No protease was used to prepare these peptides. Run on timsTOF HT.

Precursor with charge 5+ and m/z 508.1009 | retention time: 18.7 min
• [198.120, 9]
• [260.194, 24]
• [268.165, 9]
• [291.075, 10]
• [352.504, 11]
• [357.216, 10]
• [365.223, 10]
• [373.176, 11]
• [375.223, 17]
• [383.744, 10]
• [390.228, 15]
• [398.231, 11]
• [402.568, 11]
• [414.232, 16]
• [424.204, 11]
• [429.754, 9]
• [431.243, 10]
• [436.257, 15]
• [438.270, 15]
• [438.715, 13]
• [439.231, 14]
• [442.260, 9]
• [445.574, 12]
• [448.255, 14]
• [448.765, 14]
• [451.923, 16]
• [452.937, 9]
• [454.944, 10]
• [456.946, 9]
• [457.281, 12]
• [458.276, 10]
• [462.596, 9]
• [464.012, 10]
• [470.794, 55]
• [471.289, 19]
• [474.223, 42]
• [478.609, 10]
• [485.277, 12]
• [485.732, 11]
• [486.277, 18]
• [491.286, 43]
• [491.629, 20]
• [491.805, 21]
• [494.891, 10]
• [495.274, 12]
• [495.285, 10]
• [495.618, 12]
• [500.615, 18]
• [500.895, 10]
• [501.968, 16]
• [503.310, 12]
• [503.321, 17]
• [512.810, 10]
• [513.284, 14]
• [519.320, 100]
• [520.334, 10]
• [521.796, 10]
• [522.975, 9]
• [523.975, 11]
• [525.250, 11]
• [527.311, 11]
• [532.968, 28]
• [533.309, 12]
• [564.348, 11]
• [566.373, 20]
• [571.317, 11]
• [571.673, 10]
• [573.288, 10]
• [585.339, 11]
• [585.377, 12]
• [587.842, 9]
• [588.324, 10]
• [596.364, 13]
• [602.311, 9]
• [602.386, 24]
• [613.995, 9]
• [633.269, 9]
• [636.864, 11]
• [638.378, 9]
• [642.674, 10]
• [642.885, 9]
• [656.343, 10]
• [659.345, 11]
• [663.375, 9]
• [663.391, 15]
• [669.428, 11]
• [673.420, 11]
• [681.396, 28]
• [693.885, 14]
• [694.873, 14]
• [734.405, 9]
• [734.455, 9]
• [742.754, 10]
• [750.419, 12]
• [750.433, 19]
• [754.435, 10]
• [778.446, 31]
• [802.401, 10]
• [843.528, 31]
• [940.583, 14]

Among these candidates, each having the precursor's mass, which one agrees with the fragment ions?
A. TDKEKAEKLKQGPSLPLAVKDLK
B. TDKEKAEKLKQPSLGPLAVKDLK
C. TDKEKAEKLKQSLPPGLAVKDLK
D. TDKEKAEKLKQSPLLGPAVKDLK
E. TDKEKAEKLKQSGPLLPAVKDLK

(C)
Matched b and y ions: 9 for A, 12 for B, 16 for C, 13 for D and 9 for E.

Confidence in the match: almost certain
Peak annotations: {"y2": 260.194, "y3": 375.223, "y4": 503.321, "y5": 602.386, "y6": 673.420, "y8": 843.528, "y9": 940.583, "y9++": 470.794, "y10++": 519.320, "b4": 474.223, "b5": 602.311, "b7": 802.401, "b12++": 693.885, "b13++": 750.419, "b13+++": 500.615, "b14+++": 532.968, "y3-H2O": 357.216, "b9-H2O++": 513.284, "int PGL": 268.165, "int AVKD": 414.232, "int PPGLA": 436.257, "int PGLAV": 438.270}